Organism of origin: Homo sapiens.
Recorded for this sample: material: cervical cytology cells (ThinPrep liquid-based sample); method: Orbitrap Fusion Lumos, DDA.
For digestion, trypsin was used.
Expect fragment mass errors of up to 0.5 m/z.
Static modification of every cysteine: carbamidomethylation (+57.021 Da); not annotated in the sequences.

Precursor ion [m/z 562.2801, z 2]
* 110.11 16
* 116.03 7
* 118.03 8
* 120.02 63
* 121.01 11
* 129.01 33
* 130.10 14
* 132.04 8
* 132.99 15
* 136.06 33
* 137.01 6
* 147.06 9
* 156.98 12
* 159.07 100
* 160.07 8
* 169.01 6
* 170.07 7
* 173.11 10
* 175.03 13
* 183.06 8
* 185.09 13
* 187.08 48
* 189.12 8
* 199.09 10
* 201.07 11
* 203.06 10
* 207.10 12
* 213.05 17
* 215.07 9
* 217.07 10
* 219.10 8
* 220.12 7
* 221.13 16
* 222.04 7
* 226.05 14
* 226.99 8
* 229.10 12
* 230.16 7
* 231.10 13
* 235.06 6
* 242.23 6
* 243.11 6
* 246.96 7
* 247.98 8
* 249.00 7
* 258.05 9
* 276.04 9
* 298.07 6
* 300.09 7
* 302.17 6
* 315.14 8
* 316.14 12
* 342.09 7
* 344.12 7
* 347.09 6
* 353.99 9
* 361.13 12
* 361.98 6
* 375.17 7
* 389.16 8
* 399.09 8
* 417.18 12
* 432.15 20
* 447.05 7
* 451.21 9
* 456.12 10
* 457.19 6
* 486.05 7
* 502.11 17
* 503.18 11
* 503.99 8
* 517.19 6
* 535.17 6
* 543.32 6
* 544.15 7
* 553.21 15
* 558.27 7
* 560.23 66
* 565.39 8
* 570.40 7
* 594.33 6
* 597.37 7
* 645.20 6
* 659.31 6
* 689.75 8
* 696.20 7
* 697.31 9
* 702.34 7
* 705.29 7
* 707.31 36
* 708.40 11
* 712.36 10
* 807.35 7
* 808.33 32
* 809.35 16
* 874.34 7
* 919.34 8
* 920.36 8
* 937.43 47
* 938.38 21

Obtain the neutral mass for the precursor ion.
(m/z − 1.00728) × 2 = 1122.546 Da.

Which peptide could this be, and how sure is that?
SVETFGAAWR - very strong

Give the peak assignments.
m/z 120.02: F immonium
m/z 156.98: y1-H2O
m/z 169.01: b2-H2O
m/z 175.03: y1
m/z 187.08: b2
m/z 298.07: b3-H2O
m/z 316.14: b3
m/z 344.12: y2-NH3
m/z 361.13: y2
m/z 389.16: a4
m/z 399.09: b4-H2O
m/z 417.18: b4
m/z 432.15: y3
m/z 503.18: y4
m/z 553.21: prec-H2O++
m/z 560.23: y5
m/z 707.31: y6
m/z 708.40: y6 isotope
m/z 808.33: y7
m/z 809.35: y7 isotope
m/z 937.43: y8
m/z 938.38: y8 isotope

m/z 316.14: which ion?
You are looking at b3 at m/z 316.14, which corresponds to the first 3 residues (SVE), charge 1+.

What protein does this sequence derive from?
IgGFc-binding protein (FCGBP, Q9Y6R7), residues 5007 to 5016.

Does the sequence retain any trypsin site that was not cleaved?
The peptide contains none.